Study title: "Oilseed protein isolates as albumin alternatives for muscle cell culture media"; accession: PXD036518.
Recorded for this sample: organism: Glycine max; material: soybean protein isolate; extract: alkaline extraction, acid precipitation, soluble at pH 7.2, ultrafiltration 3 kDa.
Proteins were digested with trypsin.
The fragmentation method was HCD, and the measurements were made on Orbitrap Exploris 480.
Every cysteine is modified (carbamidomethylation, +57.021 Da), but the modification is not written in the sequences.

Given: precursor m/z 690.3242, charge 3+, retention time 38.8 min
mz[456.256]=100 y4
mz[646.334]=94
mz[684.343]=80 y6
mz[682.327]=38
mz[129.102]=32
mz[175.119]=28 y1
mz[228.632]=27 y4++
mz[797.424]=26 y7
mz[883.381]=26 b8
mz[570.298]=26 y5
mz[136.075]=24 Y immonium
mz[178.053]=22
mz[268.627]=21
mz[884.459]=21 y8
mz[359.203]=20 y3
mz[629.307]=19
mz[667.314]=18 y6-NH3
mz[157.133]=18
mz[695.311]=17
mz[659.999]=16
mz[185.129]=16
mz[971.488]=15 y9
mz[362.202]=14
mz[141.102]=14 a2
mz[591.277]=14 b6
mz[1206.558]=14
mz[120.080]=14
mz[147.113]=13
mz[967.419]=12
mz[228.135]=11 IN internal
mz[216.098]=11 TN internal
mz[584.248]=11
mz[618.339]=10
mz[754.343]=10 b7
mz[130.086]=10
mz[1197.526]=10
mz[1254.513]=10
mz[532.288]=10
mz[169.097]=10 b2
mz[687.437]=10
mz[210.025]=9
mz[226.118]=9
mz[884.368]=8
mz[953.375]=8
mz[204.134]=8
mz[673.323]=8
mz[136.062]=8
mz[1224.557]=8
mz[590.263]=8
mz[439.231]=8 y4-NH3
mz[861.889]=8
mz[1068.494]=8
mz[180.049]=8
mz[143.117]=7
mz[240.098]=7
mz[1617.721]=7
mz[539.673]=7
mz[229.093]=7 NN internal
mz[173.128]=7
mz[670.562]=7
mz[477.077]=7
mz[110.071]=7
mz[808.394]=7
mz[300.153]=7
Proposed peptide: APYGTTYETNSSINNPPSR
P(correct): 99%
PTMs: none; Calculated monoisotopic mass: 2067.9498 Da; Mass error: +0.5 ppm; Bonds covered: 12 of 18; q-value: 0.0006; From protein: Oleosin (GLYMA_06G078700, K7KTR9); Organism: Glycine max; Observed mass: 2067.951 Da; Peptide ends: one end was not made by the enzyme; Residues the ladder does not order: A1-P2, Y3-T6, T9-N10, P17-S18